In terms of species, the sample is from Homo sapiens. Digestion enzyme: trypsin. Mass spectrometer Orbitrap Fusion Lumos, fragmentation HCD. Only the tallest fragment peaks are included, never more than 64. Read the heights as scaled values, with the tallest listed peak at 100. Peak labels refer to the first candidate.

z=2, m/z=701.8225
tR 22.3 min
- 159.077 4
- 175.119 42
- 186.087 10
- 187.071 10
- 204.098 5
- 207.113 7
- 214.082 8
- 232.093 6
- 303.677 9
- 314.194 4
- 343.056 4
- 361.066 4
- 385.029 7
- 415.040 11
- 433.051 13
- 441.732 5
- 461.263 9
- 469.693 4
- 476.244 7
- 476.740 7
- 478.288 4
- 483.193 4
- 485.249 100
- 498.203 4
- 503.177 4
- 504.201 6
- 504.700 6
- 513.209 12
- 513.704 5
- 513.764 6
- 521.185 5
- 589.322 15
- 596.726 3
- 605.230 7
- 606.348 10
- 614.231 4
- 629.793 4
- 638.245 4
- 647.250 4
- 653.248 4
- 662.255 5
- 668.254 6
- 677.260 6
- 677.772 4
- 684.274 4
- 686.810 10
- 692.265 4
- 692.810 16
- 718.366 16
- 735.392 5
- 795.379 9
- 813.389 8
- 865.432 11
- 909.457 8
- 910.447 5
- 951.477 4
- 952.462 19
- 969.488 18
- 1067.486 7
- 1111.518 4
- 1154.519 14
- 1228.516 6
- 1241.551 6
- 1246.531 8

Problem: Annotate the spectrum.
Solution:
y1	175.119
y3	478.288
y4	606.348
y5	735.392
y6++	441.732
y7	969.488
y7++	485.249
y10++	629.793
b2	232.093
b5	521.185
b6	668.254
b10	1228.516
y2-NH3	314.194
y3-NH3	461.263
y4-NH3	589.322
y5-NH3	718.366
y6-NH3	865.432
y7-H2O	951.477
y7-NH3	952.462
y7-H2O++	476.244
y7-NH3++	476.740
y8-NH3	1067.486
y9-NH3	1154.519
y10-NH3	1241.551
b2-H2O	214.082
b5-H2O	503.177
a2	204.098
prec-H2O++	692.810

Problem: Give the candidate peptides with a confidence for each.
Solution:
#1 [+57.0215]-SSSDSFEQFRR [90%]

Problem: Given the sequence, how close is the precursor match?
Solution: A theoretical m/z of 701.8209 puts the error at +2.2 ppm.

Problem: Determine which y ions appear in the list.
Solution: y1, y3, y4, y5, y6, y7 and y10.

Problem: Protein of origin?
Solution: Bromodomain-containing protein 4 (BRD4, O60885), residues 1219 to 1229.